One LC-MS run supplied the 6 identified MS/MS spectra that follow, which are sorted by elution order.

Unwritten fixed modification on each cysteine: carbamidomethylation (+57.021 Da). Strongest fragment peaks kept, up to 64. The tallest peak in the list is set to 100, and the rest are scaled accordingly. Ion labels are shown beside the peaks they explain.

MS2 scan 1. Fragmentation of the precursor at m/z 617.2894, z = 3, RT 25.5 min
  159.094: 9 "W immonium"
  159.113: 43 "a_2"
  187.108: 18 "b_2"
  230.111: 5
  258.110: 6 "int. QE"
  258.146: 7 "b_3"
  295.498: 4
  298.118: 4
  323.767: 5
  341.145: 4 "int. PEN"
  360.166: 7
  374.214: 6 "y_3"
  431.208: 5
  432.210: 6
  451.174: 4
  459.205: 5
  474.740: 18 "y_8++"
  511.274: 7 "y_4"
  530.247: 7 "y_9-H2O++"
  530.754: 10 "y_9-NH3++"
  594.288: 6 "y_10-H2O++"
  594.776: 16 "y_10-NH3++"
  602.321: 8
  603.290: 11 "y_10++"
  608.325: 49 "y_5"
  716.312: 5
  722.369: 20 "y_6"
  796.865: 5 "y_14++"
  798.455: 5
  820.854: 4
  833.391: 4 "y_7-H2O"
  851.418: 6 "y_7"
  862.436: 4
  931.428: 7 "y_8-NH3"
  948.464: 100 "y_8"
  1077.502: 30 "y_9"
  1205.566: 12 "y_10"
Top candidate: SVASGGWQEPENPHAQR, 0.99
Mods: none; From protein: Dynactin subunit 4 (Dctn4, Q9QUR2); Location: 127-143

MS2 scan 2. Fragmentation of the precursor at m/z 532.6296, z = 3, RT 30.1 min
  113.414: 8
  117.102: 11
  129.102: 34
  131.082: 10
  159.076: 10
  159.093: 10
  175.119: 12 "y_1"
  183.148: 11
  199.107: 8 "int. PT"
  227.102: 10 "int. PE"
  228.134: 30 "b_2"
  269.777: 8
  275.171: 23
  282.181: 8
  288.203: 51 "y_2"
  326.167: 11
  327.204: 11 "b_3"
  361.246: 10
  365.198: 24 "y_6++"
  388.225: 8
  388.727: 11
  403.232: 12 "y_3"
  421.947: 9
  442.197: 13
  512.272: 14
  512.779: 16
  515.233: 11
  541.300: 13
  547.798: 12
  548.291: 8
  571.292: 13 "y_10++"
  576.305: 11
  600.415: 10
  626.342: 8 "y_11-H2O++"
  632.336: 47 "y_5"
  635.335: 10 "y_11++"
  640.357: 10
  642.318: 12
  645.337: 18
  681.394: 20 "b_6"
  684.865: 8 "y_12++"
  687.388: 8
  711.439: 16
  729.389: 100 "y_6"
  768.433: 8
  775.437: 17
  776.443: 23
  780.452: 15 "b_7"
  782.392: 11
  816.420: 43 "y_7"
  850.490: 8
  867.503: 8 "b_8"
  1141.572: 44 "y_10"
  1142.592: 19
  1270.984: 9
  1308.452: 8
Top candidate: VQVKPEVSPTQDIR, 0.99
Mods: none; From protein: RanBP-type and C3HC4-type zinc finger-containing protein 1 (Rbck1, Q62921); Location: 43-56

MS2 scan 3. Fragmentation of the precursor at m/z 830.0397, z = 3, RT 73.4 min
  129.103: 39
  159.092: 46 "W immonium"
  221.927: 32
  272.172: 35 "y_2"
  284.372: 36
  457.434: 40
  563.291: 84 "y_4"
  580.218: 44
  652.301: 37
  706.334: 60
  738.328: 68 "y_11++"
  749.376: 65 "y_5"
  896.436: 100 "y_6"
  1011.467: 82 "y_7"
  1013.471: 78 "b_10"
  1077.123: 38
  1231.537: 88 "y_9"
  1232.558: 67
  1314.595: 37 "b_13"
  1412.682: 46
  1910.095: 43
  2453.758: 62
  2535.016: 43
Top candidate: GTWEKPGGEAPM[Oxidation]GYDFWYQPR, 0.90
Mods: oxidation on M12; From protein: Methanethiol oxidase (Selenbp1, Q8VIF7); Location: 175-195

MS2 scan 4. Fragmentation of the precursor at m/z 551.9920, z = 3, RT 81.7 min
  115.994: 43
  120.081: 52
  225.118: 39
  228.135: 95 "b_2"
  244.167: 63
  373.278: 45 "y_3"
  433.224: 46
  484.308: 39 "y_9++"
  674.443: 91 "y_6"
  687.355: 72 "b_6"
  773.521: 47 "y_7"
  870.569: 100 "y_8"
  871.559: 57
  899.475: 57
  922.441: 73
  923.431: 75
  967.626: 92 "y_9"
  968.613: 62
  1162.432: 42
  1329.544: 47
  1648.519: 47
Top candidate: LNIVSCPPVTTVLIK, 0.90
Mods: only the fixed ones; From protein: Amyloid-beta A4 precursor protein-binding family A member 2 (Apba2, O35431); Location: 650-664

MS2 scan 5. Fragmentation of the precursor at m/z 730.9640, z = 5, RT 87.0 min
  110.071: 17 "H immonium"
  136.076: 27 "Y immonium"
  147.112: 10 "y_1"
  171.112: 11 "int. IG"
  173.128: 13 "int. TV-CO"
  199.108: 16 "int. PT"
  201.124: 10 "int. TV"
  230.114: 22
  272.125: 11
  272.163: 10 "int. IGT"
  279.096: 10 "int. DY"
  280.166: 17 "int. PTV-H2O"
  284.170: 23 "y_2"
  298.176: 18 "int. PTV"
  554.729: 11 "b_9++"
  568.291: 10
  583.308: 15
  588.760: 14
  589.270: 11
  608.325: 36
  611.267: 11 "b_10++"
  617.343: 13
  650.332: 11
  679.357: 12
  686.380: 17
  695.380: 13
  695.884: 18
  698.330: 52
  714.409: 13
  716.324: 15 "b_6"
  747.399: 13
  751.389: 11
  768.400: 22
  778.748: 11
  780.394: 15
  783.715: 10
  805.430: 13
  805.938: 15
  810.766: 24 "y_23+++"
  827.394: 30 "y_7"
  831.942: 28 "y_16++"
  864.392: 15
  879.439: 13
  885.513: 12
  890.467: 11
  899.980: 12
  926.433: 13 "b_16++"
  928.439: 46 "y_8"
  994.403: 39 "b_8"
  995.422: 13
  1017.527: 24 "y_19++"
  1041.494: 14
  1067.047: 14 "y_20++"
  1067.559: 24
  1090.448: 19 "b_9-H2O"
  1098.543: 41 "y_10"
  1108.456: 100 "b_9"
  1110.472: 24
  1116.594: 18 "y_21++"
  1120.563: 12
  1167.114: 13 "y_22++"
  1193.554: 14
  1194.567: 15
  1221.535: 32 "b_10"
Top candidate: EDSRLDYDNIPTVVFSHPPIGTVGLTEDEAVHK, 0.90
Mods: none; From protein: Glutathione reductase (Gsr, P70619); Location: 304-336

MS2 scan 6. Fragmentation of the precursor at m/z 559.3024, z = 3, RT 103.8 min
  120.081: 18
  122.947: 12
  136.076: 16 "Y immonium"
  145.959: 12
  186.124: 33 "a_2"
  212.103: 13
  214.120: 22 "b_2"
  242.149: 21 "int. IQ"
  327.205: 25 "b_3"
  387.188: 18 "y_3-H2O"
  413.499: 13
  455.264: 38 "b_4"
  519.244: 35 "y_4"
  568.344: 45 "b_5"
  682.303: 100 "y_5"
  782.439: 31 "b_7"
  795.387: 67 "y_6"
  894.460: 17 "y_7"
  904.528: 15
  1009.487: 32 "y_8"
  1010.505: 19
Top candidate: NVIQLVDVLYNEEK, 0.99
Mods: none; From protein: Serine/threonine-protein kinase STK11 (Stk11, D4AE59); Location: 109-122

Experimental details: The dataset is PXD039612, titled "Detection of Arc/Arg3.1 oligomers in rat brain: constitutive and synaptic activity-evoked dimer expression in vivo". The biological material was derived from Rattus norvegicus. The sample was digested using trypsin. Instrument: Orbitrap Exploris 480; fragmentation: HCD.